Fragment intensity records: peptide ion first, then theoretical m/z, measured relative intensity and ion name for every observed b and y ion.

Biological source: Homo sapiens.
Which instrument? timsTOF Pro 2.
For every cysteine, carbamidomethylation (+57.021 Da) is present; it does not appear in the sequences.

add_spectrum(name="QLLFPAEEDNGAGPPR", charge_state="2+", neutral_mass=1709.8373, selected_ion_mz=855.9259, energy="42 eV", msms=[(242.150, 834, "b(2)"), (355.234, 943, "b(3)"), (369.224, 703, "y(3)"), (426.246, 457, "y(4)"), (502.302, 726, "b(4)"), (554.305, 160, "y(6)"), (668.347, 417, "y(7)"), (783.374, 377, "y(8)"), (912.417, 903, "y(9)"), (928.477, 417, "b(8)"), (1041.460, 446, "y(10)"), (1043.504, 611, "b(9)"), (1112.497, 617, "y(11)"), (1209.549, 1000, "y(12)"), (1356.618, 463, "y(13)"), (1469.702, 543, "y(14)")])

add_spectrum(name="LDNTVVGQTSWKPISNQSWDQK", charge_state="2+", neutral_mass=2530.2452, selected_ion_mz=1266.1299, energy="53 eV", msms=[(275.171, 794, "y(2)"), (343.161, 98, "b(3)"), (390.198, 745, "y(3)"), (444.209, 1000, "b(4)"), (663.310, 941, "y(5)"), (905.411, 431, "y(7)"), (992.443, 902, "y(8)"), (1202.580, 824, "y(10)"), (1330.675, 255, "y(11)"), (1539.817, 441, "b(14)")])

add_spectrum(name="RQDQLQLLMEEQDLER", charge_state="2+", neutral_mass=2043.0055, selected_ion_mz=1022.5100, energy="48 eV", msms=[(400.194, 862, "b(3)"), (417.246, 500, "y(3)"), (641.337, 535, "b(5)"), (660.331, 1000, "y(5)"), (769.395, 500, "b(6)"), (789.374, 638, "y(6)"), (1255.646, 811, "b(10)")])